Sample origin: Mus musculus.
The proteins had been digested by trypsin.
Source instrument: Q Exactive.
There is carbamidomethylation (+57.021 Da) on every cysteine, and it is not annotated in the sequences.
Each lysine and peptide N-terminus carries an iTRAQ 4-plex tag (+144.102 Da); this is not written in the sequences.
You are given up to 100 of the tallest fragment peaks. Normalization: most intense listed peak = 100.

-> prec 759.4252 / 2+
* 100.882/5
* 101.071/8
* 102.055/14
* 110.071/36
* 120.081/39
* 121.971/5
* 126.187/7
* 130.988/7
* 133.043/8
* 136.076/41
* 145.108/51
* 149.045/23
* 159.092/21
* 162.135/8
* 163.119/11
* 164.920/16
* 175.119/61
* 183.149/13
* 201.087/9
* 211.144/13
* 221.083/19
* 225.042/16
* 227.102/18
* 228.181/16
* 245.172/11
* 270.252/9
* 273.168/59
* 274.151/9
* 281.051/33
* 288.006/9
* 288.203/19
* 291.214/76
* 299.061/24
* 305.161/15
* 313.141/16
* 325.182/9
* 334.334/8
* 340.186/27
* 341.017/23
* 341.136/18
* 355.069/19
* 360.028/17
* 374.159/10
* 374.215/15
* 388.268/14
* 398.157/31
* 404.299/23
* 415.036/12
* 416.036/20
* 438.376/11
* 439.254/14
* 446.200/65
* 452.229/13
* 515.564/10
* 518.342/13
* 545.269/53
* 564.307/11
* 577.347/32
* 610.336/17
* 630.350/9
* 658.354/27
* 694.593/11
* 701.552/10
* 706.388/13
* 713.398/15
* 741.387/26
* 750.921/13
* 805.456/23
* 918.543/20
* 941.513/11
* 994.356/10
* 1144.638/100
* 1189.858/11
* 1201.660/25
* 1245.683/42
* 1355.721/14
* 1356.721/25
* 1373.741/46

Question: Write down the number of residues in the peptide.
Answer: 12 residues long.

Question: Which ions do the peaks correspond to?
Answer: 175.119 (y(1) +R); 577.347 (y(5)); 706.388 (y(6) +E); 805.456 (y(7) +V); 918.543 (y(8) +L); 1144.638 (y(10) +PE); 1245.683 (y(11) +T); 273.168 (b(1) +Q); 374.215 (b(2) +T); 713.398 (b(5) +PEL); 941.513 (b(7) +VE); 305.161 (y(2)-NH3); 564.307 (y(10)-NH3(2+)); 245.172 (a(1)); 340.186 (int(PEL)); 439.254 (int(PELV)); 101.071 (immonium Q); 102.055 (immonium E); 120.081 (immonium F); 145.108 (intact tag)

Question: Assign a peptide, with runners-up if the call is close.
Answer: QTPELVEALAFR, probability 0.99

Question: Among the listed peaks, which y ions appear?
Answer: y1, y5, y6, y7, y8, y10 and y11.